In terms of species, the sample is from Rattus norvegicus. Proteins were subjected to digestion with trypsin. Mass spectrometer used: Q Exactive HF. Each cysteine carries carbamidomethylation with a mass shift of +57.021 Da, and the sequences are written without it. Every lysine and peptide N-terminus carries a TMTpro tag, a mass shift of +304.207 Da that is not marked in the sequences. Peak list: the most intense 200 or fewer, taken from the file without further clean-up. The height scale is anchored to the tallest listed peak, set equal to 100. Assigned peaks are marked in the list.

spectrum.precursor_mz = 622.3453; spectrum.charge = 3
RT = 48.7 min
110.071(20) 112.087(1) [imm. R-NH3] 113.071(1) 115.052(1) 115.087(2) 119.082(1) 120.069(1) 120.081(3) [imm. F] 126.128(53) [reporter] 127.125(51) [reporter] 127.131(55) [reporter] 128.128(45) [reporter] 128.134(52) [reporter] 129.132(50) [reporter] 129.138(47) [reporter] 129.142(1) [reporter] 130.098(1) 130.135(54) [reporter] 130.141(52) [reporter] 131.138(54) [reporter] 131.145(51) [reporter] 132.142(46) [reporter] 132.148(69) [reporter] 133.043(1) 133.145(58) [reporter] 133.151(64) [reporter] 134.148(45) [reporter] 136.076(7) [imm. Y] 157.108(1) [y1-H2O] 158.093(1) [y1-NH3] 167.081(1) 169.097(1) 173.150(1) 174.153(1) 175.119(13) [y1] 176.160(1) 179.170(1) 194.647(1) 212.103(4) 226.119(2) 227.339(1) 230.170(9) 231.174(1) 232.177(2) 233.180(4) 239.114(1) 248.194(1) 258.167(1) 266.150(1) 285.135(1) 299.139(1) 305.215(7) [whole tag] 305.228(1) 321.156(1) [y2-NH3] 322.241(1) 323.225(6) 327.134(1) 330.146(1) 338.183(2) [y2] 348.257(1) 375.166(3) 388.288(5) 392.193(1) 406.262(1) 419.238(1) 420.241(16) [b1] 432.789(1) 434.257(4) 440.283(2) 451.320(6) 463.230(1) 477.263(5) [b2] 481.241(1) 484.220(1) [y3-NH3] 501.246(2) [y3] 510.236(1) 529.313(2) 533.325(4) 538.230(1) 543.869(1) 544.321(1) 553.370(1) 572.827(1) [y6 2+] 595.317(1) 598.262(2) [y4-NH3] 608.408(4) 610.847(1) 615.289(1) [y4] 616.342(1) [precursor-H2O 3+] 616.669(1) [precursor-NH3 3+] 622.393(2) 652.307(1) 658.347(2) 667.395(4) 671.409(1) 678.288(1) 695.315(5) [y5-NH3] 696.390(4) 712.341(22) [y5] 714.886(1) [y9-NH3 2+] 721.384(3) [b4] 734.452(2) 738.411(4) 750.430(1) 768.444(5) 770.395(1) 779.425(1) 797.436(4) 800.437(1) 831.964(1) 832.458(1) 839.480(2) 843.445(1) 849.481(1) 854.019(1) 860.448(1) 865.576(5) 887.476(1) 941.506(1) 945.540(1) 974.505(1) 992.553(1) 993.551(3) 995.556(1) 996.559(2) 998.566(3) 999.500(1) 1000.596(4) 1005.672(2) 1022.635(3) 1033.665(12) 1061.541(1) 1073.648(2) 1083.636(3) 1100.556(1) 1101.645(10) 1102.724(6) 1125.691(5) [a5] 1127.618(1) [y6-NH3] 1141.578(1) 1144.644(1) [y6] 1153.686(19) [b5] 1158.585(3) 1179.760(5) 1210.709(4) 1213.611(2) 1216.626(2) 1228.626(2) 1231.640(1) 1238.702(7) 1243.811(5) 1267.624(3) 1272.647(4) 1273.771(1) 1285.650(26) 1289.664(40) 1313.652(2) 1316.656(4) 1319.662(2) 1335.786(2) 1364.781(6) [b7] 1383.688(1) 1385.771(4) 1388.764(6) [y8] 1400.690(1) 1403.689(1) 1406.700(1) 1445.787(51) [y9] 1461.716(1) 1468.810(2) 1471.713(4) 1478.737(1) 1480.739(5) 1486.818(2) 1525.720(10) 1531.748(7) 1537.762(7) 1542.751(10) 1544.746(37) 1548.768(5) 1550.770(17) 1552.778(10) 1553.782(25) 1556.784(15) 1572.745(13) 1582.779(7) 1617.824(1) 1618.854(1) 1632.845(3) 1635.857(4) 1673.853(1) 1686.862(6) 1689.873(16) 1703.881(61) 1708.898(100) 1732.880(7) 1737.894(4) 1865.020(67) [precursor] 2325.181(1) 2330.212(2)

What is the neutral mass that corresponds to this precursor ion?
1864.014 Da, the result of (m/z minus 1.00728) times 3.

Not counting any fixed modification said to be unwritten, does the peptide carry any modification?
Yes, the following: deamidation on N1.

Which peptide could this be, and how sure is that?
N[Deamidated]GPFKPNYYR, very high, 99%

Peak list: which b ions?
b1, b2, b4, b5 and b7.